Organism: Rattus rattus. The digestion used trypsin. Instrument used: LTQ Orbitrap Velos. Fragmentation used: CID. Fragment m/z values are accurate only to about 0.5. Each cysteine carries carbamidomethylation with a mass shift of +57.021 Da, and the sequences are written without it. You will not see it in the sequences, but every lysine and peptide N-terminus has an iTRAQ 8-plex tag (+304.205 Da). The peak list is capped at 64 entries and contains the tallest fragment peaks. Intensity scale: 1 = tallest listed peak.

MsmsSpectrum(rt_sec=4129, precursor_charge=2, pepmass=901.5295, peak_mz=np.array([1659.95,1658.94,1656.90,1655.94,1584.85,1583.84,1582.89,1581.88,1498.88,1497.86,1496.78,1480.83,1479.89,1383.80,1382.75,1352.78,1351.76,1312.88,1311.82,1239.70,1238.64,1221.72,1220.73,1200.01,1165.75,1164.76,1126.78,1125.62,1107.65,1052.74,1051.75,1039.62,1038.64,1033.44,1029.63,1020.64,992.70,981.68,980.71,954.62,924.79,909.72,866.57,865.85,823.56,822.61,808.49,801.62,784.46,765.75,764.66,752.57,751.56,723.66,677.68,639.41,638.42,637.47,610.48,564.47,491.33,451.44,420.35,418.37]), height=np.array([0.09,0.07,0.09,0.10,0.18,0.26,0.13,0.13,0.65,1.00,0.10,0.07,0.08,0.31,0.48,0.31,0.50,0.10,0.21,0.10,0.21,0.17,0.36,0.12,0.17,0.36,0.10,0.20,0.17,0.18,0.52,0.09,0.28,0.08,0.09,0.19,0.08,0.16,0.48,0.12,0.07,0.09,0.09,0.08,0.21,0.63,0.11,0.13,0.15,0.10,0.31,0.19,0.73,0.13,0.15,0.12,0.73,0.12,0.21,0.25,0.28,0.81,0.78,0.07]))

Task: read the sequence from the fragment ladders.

The precursor ion (m/z 901.5295, charge 2+) has a neutral mass of 1801.044 Da.

y ladder from the C-terminus, baseline water + proton = 19.018:
y1 451.44: +432.42 = K(+304.21)
y2 564.47: +113.03 = L/I
y3 677.68: +113.21 = L/I
y4 764.66: +86.98 = S
y6 980.71: +216.05 = tentatively D + T, or E + S, order unknown
y7 1051.75: +71.04 = A
y8 1164.76: +113.01 = L/I
y9 1311.82: +147.06 = F
y10 1382.75: +70.93 = A
From the last y ion to the intact peptide (MH+): 419.30 = D with the terminal +304.21

Start at 1.007 (a proton) and follow the b series from the N-terminus:
b1 420.35: +419.34 = D with the terminal +304.21
b2 491.33: +70.98 = A
b3 638.42: +147.09 = F
b4 751.56: +113.14 = L/I
b5 822.61: +71.05 = A
b7 1038.64: +216.03 = tentatively D + T, or E + S, order unknown
b8 1125.62: +86.98 = S
b9 1238.64: +113.02 = L/I
b10 1351.76: +113.12 = L/I
Spacing between the final b ion and MH+ minus water: 432.28 = K(+304.21)

These singly charged ions give only part of the sequence: DAFLA[gap 216.03]SLLK. Any L could be I.

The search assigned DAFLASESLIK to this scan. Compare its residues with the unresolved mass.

SE weighs 216.075, for the gap of 216.03.
Total: 1801.045 Da calculated, 1801.044 Da from the precursor.

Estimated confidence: 0.99
Matched peaks: 420.35 b1, 451.44 y1, 491.33 b2, 564.47 y2, 610.48 a3, 638.42 b3, 639.41 b3 13C, 677.68 y3, 751.56 b4, 752.57 b4 13C, 764.66 y4, 765.75 y4 13C, 822.61 b5, 823.56 b5 13C, 980.71 y6, 981.68 y6 13C, 1020.64 b7-H2O, 1038.64 b7, 1039.62 b7 13C, 1051.75 y7, 1052.74 y7 13C, 1107.65 b8-H2O, 1125.62 b8, 1126.78 b8 13C, 1164.76 y8, 1165.75 y8 13C, 1220.73 b9-H2O, 1221.72 b9-H2O 13C, 1238.64 b9, 1239.70 b9 13C, 1311.82 y9, 1312.88 y9 13C, 1351.76 b10, 1352.78 b10 13C, 1382.75 y10, 1383.80 y10 13C